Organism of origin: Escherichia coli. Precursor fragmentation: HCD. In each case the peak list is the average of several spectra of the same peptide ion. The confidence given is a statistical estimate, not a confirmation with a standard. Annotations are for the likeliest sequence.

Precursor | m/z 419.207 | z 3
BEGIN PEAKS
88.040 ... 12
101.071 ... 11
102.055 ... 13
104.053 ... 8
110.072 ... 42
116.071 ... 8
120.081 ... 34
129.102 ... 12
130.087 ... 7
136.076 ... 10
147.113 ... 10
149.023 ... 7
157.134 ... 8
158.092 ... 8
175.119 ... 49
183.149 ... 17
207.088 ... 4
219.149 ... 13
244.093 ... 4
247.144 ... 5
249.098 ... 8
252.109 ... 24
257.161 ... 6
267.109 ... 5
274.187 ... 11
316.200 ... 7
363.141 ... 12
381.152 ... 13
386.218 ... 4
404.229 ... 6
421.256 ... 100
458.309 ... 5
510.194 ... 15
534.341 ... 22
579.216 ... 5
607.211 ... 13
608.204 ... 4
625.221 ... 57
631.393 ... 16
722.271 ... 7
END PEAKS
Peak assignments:
* 88.040 = imm(D)
* 102.055 = imm(E)
* 110.072 = imm(H)
* 120.081 = imm(F)
* 158.092 = y1-NH3
* 175.119 = y1
* 219.149 = int. FV-CO
* 244.093 = int. NE
* 247.144 = int. FV
* 252.109 = b2
* 257.161 = y2-NH3
* 274.187 = y2
* 316.200 = y5++
* 363.141 = b3-H2O
* 381.152 = b3
* 404.229 = y3-NH3
* 421.256 = y3
* 510.194 = b4
* 534.341 = y4
* 607.211 = b5-H2O
* 608.204 = b5-H2O iso1
* 625.221 = b5
* 631.393 = y5
* 722.271 = b6
ID: HNEEDPIFVR
Confidence in the match: near certain
Modified residues: none | Calculated mass: 1254.5993 Da | Explained intensity: 79% | Bond coverage: 8 of 9 | Taxon: Escherichia coli